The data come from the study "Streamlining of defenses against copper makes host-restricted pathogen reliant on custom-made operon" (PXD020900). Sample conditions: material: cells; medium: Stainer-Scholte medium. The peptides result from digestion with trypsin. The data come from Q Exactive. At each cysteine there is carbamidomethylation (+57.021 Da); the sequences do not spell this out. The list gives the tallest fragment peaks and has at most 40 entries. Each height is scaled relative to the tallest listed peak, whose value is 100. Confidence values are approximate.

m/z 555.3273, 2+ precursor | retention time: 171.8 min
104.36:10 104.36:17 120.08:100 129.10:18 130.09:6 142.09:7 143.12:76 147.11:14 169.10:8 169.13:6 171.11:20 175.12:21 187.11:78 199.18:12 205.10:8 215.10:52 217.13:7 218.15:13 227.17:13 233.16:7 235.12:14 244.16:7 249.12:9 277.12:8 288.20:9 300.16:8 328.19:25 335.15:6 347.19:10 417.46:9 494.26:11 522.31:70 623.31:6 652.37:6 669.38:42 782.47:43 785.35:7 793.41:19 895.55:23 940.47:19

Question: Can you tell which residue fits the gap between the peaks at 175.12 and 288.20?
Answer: A difference of 113.08 is observed; it matches leucine or isoleucine (L/I), residue mass 113.08.

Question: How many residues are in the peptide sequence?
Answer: It contains 9 residues.

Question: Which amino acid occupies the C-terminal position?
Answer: R = arginine.

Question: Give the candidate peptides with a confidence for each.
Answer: DVILFPHLR
Est. probability: 99%
Other candidates: none in contention

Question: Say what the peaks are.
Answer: immonium F 120.08, a2 187.11, y4 522.31, b2 215.10, y6 782.47, y5 669.38, b3 328.19, y7 895.55, y1 175.12, int. PH 235.12, int. IL 227.17, int. IL-28 199.18, y2 288.20
Likely co-fragmented peptide: AVFGLEFEAK/2 at m/z 555.79, with y1 147.11, b2 171.11, y2 218.15, y3 347.19, y4 494.26, y5 623.31, y7 793.41